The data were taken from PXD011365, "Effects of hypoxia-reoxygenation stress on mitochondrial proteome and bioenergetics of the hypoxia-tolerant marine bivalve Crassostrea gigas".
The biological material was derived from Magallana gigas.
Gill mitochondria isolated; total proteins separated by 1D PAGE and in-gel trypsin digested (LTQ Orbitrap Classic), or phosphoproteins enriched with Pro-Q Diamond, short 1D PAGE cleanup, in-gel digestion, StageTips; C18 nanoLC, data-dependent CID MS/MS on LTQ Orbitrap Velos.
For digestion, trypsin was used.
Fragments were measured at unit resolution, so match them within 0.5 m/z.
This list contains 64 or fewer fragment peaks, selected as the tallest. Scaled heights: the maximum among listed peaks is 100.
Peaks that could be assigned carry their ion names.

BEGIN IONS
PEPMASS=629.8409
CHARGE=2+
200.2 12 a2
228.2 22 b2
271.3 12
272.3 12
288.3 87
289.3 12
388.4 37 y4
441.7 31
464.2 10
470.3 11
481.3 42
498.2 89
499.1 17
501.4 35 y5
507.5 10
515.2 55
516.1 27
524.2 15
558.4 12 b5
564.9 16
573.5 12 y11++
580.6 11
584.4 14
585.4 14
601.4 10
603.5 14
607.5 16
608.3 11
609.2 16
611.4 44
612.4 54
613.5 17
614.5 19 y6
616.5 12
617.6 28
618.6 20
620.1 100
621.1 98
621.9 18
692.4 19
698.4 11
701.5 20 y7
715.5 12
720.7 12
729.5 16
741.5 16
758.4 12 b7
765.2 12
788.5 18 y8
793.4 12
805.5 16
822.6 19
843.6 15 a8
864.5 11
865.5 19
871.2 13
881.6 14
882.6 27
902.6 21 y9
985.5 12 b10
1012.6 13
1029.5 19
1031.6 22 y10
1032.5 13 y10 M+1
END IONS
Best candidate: LNENSSILGGVR - confident
PTMs: none
Elemental formula: C52H91N17O19
Calculated monoisotopic mass: 1257.6677 Da
Mass error: -0.4 ppm
Intensity explained: 19%
Neutral mass: 1257.667 Da